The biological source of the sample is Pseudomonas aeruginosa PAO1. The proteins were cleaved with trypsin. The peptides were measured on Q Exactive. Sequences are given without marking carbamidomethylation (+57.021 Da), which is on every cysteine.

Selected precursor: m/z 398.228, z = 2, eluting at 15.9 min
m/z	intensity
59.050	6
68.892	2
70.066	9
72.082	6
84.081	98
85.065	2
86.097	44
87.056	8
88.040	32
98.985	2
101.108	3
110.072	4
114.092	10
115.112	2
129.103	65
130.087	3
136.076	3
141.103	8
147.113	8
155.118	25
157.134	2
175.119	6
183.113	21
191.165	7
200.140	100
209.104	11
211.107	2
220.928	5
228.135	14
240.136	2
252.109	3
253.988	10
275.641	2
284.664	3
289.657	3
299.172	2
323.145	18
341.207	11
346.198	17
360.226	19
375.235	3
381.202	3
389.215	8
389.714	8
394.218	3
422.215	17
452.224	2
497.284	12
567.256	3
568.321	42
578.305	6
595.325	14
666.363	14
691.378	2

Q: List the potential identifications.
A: NIAHNVK (0.99)

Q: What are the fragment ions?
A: immonium V = 72.08, immonium K-NH3 = 84.08, immonium L/I = 86.10, a1 = 87.06, immonium K = 101.11, immonium H = 110.07, y1-H2O = 129.10, y1-NH3 = 130.09, y1 = 147.11, a2 = 200.14, int. AH = 209.10, b2-NH3 = 211.11, b2 = 228.14, int. HN = 252.11, b5(2+) = 275.64, y5(2+) = 284.66, b3 = 299.17, int. AHN = 323.15, y6(2+) = 341.21, y3 = 360.23, precursor-NH3(2+) = 389.71, int. AHNV = 422.22, y4 = 497.28, y5 = 568.32

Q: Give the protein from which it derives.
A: Pyruvate dehydrogenase E1 component (aceE, Q59637), residues 398 to 404.

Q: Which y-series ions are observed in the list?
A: y1, y3, y4, y5 and y6.

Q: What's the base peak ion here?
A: m/z: 200.140 | Ion: a2 | Description: the first 2 residues (NI), charge 1+, minus CO